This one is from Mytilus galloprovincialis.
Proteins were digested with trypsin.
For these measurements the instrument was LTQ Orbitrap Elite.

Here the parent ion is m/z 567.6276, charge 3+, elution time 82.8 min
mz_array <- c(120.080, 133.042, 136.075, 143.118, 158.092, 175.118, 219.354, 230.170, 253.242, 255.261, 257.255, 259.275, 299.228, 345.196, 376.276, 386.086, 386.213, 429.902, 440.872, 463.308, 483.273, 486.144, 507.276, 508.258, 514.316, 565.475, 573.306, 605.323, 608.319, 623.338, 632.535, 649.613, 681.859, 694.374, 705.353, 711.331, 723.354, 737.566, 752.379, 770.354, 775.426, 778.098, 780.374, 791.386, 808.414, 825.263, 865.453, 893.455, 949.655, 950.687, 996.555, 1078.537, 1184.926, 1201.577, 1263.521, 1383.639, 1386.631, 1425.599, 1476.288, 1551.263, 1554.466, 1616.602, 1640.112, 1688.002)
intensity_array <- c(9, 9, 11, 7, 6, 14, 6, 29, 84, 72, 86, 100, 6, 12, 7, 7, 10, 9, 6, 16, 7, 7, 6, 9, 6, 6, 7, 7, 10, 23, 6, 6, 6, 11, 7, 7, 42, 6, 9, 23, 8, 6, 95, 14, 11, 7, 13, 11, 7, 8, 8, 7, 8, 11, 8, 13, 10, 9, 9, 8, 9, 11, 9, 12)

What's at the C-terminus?
Lysine, i.e. K.

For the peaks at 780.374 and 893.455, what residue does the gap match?
The step is 113.081; leucine or isoleucine (L/I) has residue mass 113.084 and matches it.

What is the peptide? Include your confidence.
[+229.1629]-GYTGDGINAC[+57.0215]SK[+229.1629], 99%

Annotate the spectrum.
ion	m/z
b6	780.374
b5	723.354
tag ion	230.170
y3	623.338
y2	463.308
y5-NH3	791.386
y5	808.414
b7	893.455
y4	694.374
imm(Y)	136.075
b4	608.319
imm(C(cam))	133.042
a6	752.379
b9	1078.537
y3-H2O	605.323
y1	376.276

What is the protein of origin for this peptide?
Uncharacterized protein (MGAL_10B087351, A0A8B6F008), residues 136 to 147.

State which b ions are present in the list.
b4, b5, b6, b7 and b9.

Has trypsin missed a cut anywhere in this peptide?
The peptide contains none.